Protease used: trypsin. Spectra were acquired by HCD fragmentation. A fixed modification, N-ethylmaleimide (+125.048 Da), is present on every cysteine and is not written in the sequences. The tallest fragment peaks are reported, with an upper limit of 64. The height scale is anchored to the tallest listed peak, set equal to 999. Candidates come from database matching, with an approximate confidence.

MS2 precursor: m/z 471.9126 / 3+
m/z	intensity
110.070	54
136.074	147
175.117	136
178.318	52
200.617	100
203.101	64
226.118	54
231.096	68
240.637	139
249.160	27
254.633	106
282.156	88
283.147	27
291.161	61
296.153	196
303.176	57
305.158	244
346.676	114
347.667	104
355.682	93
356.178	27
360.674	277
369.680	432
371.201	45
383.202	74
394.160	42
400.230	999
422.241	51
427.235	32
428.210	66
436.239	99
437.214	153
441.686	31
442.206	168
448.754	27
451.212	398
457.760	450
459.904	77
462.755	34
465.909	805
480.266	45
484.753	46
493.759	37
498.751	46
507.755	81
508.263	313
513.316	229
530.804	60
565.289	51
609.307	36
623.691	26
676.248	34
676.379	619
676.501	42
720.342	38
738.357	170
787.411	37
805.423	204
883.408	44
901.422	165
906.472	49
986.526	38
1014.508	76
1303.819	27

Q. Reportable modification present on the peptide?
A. No modifications to list.

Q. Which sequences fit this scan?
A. VRDHTEYLPQR
P(correct): 99%
Also possible: none

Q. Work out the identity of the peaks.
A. 400.230 = y3; 465.909 = p-H2O^3+; 676.379 = y5; 369.680 = b6^2+; 451.212 = b7^2+; 508.263 = b4; 360.674 = b6-H2O^2+; 305.158 = b5^2+; 513.316 = y4; 805.423 = y6; 296.153 = b5-H2O^2+; 738.357 = b6; 442.206 = b7-H2O^2+; 901.422 = b7; 136.074 = imm(Y); 175.117 = y1; 254.633 = b4^2+; 200.617 = y3^2+; 507.755 = b8^2+; 1014.508 = b8; 383.202 = y3-NH3; 231.096 = TE internal; 203.101 = TE-CO internal; 303.176 = y2; 110.070 = imm(H); 226.118 = PQ internal; 906.472 = y7; 498.751 = b8-H2O^2+; 480.266 = a4; 371.201 = b3; 883.408 = b7-H2O; 394.160 = TEY internal; 720.342 = b6-H2O; 787.411 = y6-H2O; 609.307 = b5

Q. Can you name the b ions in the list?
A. b3, b4, b5, b6, b7 and b8.